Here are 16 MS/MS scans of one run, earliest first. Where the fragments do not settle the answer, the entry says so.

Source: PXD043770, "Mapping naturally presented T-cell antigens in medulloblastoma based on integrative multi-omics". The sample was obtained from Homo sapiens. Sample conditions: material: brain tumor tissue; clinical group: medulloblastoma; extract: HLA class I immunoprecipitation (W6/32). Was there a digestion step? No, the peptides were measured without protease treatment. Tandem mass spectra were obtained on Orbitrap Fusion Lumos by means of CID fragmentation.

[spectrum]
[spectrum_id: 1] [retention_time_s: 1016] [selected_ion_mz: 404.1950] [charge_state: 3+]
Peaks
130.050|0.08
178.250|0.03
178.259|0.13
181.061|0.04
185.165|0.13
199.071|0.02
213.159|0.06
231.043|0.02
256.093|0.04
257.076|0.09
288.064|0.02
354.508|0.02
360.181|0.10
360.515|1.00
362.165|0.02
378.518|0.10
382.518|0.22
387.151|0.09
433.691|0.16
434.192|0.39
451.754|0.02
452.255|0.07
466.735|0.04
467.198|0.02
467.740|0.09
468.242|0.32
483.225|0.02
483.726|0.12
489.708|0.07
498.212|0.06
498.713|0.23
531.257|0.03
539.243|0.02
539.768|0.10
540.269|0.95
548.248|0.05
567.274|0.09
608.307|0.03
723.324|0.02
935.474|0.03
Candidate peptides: unidentified

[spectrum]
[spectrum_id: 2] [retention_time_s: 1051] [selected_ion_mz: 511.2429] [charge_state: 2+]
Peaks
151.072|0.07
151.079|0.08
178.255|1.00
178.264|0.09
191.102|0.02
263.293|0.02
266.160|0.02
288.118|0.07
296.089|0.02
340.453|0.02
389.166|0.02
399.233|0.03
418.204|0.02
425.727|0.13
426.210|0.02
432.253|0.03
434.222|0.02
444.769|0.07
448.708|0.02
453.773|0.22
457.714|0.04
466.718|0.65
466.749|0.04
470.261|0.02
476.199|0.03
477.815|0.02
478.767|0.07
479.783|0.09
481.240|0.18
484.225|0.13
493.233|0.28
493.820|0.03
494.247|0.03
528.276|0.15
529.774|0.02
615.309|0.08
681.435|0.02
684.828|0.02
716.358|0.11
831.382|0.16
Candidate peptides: {"REIESTDTA": "95%"}
PTMs: none | Calculated monoisotopic mass: 1020.4724 Da | Bond coverage: 6 of 8 | Residues the ladder does not order: R1-I3
Marked peaks: b8++ (466.72), b7 (831.38), b4 (528.28), b6 (716.36), b5 (615.31), y3-H2O (288.12), b8-H2O++ (457.71), y5-H2O (476.20), b3 (399.23), y4-H2O (389.17), y2 (191.10)

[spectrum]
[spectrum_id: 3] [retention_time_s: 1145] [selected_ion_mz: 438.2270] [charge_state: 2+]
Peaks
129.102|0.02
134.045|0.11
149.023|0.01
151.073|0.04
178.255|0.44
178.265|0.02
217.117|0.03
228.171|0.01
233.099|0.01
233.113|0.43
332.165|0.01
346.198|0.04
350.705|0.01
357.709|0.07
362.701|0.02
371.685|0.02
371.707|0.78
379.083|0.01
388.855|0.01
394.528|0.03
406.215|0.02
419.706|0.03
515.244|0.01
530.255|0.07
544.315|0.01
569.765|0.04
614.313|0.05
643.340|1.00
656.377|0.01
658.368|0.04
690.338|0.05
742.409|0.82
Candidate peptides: {"KSGDAAIVD": "80%"}
Marked peaks: b7 (643.34), b8 (742.41), b8++ (371.71), y2 (233.11), y1 (134.05), b6 (530.26), y3 (346.20), b8-H2O++ (362.70)

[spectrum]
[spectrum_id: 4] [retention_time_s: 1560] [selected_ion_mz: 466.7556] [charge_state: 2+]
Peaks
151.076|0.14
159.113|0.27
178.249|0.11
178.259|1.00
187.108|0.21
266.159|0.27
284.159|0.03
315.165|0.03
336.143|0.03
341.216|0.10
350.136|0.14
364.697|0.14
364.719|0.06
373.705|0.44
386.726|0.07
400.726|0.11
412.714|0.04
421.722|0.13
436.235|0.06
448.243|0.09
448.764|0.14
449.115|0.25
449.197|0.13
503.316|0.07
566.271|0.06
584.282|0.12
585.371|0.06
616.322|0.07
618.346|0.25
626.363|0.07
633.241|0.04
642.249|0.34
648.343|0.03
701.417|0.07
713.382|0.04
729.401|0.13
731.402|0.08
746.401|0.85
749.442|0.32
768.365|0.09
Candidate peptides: {"SVQDGSVLK": "90%"}
PTMs: none | Calculated monoisotopic mass: 931.4975 Da | Bond coverage: 3 of 8 | Residues the ladder does not order: S1-V2, G5-K9
Marked peaks: y7 (746.40), y7++ (373.71), a2 (159.11), y6 (618.35), b2 (187.11), y7-H2O++ (364.70), y5 (503.32), b3 (315.17)

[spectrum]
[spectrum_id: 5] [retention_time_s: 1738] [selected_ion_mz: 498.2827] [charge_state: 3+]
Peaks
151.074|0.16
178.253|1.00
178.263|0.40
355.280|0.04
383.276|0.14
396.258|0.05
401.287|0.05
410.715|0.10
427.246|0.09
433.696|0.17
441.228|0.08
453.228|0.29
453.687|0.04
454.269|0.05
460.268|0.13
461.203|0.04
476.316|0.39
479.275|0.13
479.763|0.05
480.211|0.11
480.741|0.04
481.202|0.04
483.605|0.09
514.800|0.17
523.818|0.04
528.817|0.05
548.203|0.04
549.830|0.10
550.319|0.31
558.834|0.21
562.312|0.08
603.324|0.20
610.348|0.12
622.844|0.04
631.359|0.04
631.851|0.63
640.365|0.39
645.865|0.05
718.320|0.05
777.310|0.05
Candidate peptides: unidentified

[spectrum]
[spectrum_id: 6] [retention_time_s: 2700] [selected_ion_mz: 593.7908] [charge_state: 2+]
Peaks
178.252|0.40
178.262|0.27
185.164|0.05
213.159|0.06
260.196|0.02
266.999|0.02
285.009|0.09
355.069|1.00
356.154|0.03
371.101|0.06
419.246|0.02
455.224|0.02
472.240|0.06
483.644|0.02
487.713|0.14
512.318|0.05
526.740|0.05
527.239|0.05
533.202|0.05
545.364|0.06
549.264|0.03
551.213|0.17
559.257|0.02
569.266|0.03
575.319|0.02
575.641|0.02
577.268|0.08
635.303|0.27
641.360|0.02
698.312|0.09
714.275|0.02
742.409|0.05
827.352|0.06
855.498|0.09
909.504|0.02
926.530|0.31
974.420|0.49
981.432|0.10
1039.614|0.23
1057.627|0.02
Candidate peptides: {"VIFEENVEHA": "99%"}
PTMs: none | Calculated monoisotopic mass: 1185.5666 Da | Bond coverage: 7 of 9 | Residues the ladder does not order: V1-I2, E8-H9
Marked peaks: y8 (974.42), y8++ (487.71), y6 (698.31), y7 (827.35), b2 (213.16), a2 (185.16), b9++ (549.26), y5 (569.27), y3 (356.15), y4 (455.22)
Another precursor seems to contribute: RIIEETLALK (2+), giving y2 (260.20), b4 (512.32), y5 (545.36), b5 (641.36), b6 (742.41), b7 (855.50), b8 (926.53), b9 (1039.61)

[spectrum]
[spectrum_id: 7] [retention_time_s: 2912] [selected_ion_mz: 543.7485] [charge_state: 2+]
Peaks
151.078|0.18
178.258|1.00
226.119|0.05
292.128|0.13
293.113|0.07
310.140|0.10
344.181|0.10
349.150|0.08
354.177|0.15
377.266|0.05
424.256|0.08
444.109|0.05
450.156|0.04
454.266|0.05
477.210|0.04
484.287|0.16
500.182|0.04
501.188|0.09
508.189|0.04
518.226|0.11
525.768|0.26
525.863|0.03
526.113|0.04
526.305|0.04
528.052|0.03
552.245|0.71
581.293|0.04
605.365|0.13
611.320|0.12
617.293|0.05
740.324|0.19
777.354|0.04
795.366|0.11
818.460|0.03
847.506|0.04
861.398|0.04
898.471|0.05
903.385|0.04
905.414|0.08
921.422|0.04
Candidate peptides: {"AGYPYPQQY": "80%"}
Marked peaks: b5 (552.25), internal-PQQ (354.18), b3 (292.13), y6 (795.37), y4-NH3 (518.23), y2 (310.14), b8 (905.41), y2-NH3 (293.11), b7 (777.35)

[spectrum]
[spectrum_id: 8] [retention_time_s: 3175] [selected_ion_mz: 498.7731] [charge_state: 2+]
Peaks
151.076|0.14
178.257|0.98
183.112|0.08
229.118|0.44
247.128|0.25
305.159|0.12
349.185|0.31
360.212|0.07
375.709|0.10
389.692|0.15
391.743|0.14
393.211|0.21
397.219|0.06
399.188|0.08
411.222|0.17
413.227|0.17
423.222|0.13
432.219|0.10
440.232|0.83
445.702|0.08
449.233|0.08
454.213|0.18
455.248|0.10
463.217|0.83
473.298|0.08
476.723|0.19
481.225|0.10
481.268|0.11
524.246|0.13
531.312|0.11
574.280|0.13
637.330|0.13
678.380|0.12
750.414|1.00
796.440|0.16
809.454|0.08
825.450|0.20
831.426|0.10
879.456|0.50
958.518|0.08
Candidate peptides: {"HTVGELIEV": "80%"}
Marked peaks: b7 (750.41), b8++ (440.23), b8 (879.46), y2-H2O (229.12), y2 (247.13), b6 (637.33), b5 (524.25), b7++ (375.71), y4 (473.30), y3 (360.21)

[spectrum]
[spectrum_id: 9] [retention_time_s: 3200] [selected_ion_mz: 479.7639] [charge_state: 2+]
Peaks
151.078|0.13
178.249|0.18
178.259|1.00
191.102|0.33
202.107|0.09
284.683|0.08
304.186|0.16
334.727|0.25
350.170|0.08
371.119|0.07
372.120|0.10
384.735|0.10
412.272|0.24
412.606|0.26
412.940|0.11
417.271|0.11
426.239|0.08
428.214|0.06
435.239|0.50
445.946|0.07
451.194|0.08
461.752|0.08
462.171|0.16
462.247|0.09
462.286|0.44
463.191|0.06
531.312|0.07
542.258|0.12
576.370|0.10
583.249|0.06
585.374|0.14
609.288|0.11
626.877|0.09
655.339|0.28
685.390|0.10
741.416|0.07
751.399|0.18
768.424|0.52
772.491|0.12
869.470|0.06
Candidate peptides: {"AQVENLITA": "95%"}
PTMs: none | Calculated monoisotopic mass: 957.5131 Da | Bond coverage: 5 of 8 | Residues the ladder does not order: A1-E4
Marked peaks: b7 (768.42), y2 (191.10), b6 (655.34), b7-NH3 (751.40), y3 (304.19), b5 (542.26), y4 (417.27), y5 (531.31), y7-H2O (741.42), b8 (869.47), b4 (428.21)

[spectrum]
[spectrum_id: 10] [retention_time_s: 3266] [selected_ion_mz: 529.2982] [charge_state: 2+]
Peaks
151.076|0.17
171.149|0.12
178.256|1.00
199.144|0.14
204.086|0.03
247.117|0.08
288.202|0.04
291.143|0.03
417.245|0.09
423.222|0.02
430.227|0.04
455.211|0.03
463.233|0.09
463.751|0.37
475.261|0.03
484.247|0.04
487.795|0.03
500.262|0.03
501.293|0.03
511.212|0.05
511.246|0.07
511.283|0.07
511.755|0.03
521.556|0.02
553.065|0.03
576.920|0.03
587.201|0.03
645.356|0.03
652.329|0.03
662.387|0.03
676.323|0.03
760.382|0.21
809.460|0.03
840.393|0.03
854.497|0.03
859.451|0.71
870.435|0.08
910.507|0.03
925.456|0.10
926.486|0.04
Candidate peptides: {"VVVDDIERL": "99%"}
PTMs: none | Calculated monoisotopic mass: 1056.5815 Da | Bond coverage: 6 of 8 | Residues the ladder does not order: D5-I6
Marked peaks: y7 (859.45), b8++ (463.75), y6 (760.38), b2 (199.14), a2 (171.15), y3 (417.25), b8 (926.49), y2 (288.20), y7++ (430.23), y5 (645.36)

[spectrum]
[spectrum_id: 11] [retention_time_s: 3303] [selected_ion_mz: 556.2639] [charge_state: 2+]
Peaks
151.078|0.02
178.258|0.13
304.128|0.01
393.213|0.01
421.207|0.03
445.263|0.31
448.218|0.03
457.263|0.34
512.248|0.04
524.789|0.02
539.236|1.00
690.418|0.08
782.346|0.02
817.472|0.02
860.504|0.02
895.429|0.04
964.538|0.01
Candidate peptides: unknown

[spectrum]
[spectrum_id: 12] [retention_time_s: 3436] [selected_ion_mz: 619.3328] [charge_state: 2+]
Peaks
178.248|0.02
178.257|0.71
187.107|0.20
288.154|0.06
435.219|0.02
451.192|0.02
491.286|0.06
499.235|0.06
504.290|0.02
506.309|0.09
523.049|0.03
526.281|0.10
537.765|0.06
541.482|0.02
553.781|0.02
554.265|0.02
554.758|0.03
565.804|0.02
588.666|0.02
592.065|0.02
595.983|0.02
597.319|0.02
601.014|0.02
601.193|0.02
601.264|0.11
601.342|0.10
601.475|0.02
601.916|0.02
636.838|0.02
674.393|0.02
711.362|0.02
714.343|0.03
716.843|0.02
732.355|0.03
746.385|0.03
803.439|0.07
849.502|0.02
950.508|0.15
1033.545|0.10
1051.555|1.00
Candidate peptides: {"LAAHLPAEFTPA": "90%"}
PTMs: none | Calculated monoisotopic mass: 1236.6503 Da | Bond coverage: 5 of 11 | Residues the ladder does not order: L1-L5, P6-A7, P11-A12
Marked peaks: b10 (1051.56), y2 (187.11), b9 (950.51), b10-H2O (1033.55), b10++ (526.28), b5 (506.31), b8 (803.44), y3 (288.15), y7-H2O (714.34), y7 (732.36), b11-H2O++ (565.80), y4 (435.22), y11-H2O++ (553.78), b7 (674.39)

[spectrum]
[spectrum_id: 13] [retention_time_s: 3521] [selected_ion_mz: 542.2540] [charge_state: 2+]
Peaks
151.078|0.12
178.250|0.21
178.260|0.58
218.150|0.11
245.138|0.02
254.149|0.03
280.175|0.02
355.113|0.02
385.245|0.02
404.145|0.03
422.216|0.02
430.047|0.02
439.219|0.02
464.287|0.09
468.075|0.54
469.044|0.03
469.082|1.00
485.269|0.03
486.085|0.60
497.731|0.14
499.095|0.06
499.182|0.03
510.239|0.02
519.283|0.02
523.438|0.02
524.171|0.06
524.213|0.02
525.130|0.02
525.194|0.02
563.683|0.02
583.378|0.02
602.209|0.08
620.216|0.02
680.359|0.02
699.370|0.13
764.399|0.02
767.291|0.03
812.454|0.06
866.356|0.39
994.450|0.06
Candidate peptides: {"(pyro)-QEYSEFVKA": "99%"}
PTMs: cyclisation to pyroglutamate on the N-terminus | Calculated monoisotopic mass: 1082.4920 Da | Bond coverage: 6 of 8 | Residues the ladder does not order: Q1-E2, S4-E5
Marked peaks: b7 (866.36), b8++ (497.73), y2 (218.15), y4 (464.29), b5-H2O (602.21), b8 (994.45), b6 (767.29), b3 (404.15), y6 (680.36), y7++ (422.22), b5 (620.22)

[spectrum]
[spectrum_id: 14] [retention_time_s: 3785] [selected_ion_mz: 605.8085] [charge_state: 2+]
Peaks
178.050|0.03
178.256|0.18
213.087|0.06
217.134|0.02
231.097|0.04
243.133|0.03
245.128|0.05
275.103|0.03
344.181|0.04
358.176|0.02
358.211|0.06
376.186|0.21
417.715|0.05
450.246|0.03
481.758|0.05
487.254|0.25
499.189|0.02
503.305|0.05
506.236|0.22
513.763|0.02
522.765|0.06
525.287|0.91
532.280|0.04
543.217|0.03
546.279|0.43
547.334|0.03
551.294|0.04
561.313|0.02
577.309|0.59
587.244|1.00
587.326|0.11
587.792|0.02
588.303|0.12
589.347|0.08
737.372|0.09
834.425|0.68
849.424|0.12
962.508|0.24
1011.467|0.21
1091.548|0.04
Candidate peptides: {"REYGVPFLET": "90%"}
PTMs: none | Calculated monoisotopic mass: 1209.6030 Da | Bond coverage: 4 of 9 | Residues the ladder does not order: R1-G4, V5-F7
Marked peaks: b9++ (546.28), internal-PFLE (487.25), b8 (962.51), b4 (506.24), b7 (849.42), y5-H2O (588.30), internal-PFL (358.21), b8++ (481.76), y2-H2O (231.10), y3-H2O (344.18), b9 (1091.55)

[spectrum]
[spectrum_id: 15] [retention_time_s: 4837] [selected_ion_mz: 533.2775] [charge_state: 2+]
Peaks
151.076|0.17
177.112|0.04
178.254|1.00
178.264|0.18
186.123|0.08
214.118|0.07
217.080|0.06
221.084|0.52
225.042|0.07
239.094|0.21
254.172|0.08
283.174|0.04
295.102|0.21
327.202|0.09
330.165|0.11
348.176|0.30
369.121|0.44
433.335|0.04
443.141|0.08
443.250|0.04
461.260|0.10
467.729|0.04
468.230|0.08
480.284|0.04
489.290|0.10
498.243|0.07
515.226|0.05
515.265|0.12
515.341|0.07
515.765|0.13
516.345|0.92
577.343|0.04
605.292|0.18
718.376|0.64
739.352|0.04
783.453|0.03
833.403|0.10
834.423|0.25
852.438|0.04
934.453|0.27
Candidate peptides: {"NVIDYIDTI": "99%"}
PTMs: none | Calculated monoisotopic mass: 1064.5390 Da | Bond coverage: 6 of 8 | Residues the ladder does not order: N1-V2, D4-Y5
Marked peaks: b6 (718.38), y3 (348.18), b8 (934.45), y7-H2O (834.42), b5 (605.29), y3-H2O (330.17), y4 (461.26), b7 (833.40), b3 (327.20), a2 (186.12), b2 (214.12), y4-H2O (443.25), y6 (739.35), y7 (852.44)

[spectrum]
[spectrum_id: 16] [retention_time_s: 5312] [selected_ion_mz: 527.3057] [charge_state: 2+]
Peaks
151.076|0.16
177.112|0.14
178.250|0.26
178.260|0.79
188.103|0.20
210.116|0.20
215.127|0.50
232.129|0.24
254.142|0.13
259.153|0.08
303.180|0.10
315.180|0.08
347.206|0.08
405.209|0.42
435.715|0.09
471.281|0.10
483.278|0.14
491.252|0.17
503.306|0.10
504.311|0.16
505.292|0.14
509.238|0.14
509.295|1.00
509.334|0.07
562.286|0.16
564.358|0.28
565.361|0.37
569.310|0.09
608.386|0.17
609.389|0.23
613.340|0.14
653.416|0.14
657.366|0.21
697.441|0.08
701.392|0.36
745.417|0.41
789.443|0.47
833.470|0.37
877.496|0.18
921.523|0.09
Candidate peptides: not identified